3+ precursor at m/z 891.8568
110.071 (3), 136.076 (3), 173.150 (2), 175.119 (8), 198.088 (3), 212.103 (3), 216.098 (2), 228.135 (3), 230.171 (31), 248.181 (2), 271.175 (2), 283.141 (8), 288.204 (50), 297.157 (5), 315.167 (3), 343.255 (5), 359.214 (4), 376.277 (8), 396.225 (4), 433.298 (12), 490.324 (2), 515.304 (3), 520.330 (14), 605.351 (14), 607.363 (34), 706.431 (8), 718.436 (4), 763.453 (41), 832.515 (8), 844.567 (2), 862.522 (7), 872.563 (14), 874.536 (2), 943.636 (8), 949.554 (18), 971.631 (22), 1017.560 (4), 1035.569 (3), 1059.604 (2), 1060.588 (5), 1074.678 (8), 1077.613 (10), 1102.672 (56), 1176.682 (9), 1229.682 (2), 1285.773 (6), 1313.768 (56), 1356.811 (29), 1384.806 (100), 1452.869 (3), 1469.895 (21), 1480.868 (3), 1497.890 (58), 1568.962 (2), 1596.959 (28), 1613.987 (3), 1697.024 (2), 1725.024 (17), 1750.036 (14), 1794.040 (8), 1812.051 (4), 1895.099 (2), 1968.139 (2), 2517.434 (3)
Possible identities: {"(+229.16)-EGVK(+229.16)VMPNAIVQSVGVSSGK(+229.16)": "99%"}
Modifications: a TMT 6/10/11-plex tag on the N-terminus, a TMT 6/10/11-plex tag on K4 and a TMT 6/10/11-plex tag on K20
Formula: C109[13C]12H208N27[15N]3O34S
Calculated monoisotopic mass: 2672.5504 Da
Precursor error: -0.7 ppm
Bonds covered: 17 of 19
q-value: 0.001
From protein: Apoptosis-inducing factor 1, mitochondrial (AIFM1, O95831)
Taxon: Homo sapiens
Precursor neutral mass: 2672.549 Da
Order not fixed by the main ion series: G2-V3, P7-N8
Peak assignments:
mz,ion
198.088,int. QS-H2O
212.103,int. PN
216.098,int. QS
228.135,int. VQ
230.171,tag ion
283.141,int. PNA
297.157,int. VQS-H2O
315.167,int. VQS
359.214,b1
376.277,y1
396.225,int. PNAI
433.298,y2
515.304,b3
520.330,y3
607.363,y4
706.431,y5
763.453,y6
844.567,a4
862.522,y7
872.563,b4
943.636,a5
949.554,y8
971.631,b5
1059.604,y9-H2O
1060.588,y9-NH3
1074.678,a6
1077.613,y9
1102.672,b6
1176.682,y10
1285.773,a8
1313.768,b8
1356.811,a9
1384.806,b9
1469.895,a10
1480.868,b10-NH3
1497.890,b10
1568.962,a11
1596.959,b11
1697.024,a12
1725.024,b12
1794.040,b13-H2O
1812.051,b13
1968.139,b15

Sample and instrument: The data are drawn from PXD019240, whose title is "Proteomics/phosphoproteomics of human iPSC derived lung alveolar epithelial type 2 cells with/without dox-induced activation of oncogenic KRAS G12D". Source organism: Homo sapiens. Proteins were cut into peptides with trypsin. The experiment used Q Exactive HF-X as its mass spectrometer. Peaks come from MaxQuant's processed lists, in which most multiply charged fragments are given as 1+.